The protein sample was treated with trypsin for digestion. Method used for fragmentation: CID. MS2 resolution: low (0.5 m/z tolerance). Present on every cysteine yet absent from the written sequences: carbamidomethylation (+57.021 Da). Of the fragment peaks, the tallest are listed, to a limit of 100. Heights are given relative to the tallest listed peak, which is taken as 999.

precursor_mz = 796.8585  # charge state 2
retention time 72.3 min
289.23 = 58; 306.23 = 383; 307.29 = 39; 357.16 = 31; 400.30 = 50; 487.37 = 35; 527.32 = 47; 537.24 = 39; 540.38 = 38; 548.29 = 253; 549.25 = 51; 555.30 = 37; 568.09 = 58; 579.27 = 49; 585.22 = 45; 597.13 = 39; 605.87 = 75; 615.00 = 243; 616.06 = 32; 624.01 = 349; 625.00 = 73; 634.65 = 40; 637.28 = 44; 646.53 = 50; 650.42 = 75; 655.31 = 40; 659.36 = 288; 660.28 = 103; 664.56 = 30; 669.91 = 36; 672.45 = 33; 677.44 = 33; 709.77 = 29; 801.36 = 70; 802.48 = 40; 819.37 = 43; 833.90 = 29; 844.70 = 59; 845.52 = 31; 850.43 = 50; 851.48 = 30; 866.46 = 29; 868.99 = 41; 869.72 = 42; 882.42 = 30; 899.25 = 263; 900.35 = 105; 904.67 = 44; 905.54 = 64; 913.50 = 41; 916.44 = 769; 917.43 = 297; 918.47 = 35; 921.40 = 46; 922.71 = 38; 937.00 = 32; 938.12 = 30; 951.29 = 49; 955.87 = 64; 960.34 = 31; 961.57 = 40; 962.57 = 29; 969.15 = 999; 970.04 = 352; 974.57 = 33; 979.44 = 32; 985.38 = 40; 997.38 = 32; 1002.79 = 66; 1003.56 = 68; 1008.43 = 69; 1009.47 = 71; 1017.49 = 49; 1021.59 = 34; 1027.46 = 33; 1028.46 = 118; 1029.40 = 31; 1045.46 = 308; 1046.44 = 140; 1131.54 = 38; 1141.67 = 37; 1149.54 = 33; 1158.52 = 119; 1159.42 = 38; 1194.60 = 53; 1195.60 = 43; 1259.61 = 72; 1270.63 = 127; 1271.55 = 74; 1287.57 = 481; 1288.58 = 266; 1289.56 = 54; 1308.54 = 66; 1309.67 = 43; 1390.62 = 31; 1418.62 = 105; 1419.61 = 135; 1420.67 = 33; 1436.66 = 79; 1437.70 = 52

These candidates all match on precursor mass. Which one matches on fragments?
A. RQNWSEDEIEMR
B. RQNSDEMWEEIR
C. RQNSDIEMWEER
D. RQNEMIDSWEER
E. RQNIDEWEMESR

A, RQNWSEDEIEMR. b and y ions matched to peaks: 18 for A, 5 for B, 8 for C, 9 for D and 5 for E.

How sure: 0.99
Matched peaks:
* 916.44 = b7
* 1287.57 = b10
* 306.23 = y2
* 1045.46 = b8
* 917.43 = b7 iso1
* 659.36 = y5-H2O
* 1288.58 = b10 iso1
* 899.25 = b7-NH3
* 548.29 = y4
* 1046.44 = b8 iso1
* 1419.61 = y11-NH3
* 1270.63 = b10-NH3
* 1158.52 = b9
* 1028.46 = b8-NH3
* 900.35 = b7-NH3 iso1
* 1418.62 = b11
* 1436.66 = y11
* 1271.55 = b10-NH3 iso1
* 1259.61 = a10
* 801.36 = b6
* 1008.43 = y8
* 1308.54 = y10
* 289.23 = y2-NH3
* 1194.60 = y9
* 1437.70 = y11 iso1
* 549.25 = y4 iso1
* 1017.49 = a8
* 921.40 = y7
* 585.22 = b4
* 1309.67 = y10 iso1
* 1195.60 = y9 iso1
* 655.31 = b5-NH3
* 802.48 = b6 iso1
* 1159.42 = b9 iso1
* 677.44 = y5
* 672.45 = b5
* 1420.67 = y11-NH3 iso1
* 1027.46 = b8-H2O
* 1029.40 = b8-NH3 iso1
* 1390.62 = a11